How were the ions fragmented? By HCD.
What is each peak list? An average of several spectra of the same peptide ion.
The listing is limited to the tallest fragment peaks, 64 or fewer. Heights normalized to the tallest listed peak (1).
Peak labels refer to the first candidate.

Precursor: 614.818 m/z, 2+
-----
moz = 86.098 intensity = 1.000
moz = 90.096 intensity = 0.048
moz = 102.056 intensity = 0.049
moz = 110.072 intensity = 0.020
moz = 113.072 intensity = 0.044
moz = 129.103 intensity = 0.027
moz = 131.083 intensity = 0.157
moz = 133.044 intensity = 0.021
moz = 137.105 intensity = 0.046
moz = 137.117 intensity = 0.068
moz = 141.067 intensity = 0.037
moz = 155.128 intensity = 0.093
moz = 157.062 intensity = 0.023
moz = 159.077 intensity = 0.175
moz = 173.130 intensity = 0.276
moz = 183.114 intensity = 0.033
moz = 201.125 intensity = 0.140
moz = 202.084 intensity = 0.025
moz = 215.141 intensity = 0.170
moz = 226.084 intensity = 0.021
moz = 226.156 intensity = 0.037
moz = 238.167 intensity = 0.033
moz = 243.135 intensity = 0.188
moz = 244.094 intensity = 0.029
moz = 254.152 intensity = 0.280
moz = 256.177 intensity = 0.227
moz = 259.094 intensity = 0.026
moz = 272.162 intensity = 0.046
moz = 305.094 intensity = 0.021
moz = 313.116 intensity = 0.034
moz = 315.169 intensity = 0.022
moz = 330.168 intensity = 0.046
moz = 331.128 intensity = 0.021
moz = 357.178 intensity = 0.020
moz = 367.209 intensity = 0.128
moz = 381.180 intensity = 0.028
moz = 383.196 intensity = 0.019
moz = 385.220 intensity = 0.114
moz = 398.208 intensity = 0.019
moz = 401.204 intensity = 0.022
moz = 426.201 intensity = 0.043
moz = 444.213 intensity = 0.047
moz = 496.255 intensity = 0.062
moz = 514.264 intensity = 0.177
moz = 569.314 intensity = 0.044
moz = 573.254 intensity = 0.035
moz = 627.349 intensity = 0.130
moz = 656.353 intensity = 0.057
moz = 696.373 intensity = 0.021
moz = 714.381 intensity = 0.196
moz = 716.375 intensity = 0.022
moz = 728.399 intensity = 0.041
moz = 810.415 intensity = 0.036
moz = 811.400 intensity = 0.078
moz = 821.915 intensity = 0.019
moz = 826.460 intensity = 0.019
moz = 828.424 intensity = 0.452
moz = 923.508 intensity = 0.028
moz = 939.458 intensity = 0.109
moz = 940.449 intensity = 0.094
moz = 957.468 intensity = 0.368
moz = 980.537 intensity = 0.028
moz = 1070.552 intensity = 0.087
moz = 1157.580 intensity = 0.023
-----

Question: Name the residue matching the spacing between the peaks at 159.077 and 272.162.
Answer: The residue matching the gap of 113.085 is leucine or isoleucine (L/I), residue mass 113.084.

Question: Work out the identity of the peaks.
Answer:
y6: 714.381
y7 +N: 828.424
y8 +E: 957.468
y9 +I: 1070.552
y10 +S: 1157.580
b2 +AS: 159.077
b3 +I: 272.162
b4 +E: 401.204
y6-H2O: 696.373
y7-H2O: 810.415
y7-NH3: 811.400
y8-H2O: 939.458
y8-NH3: 940.449
b2-H2O: 141.067
b3-H2O: 254.152
b4-H2O: 383.196
a2: 131.083
int. SI-CO: 173.130
int. SI-H2O: 183.114
int. SI: 201.125
int. TL: 215.141
int. EN-H2O: 226.084
int. IE: 243.135
int. EN: 244.094
int. SIE: 330.168
int. IEN: 357.178
int. SIEN: 444.213
L/I immonium: 86.098
E immonium: 102.056
H immonium: 110.072

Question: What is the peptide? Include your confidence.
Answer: ASIENTSTLHR, probability 98%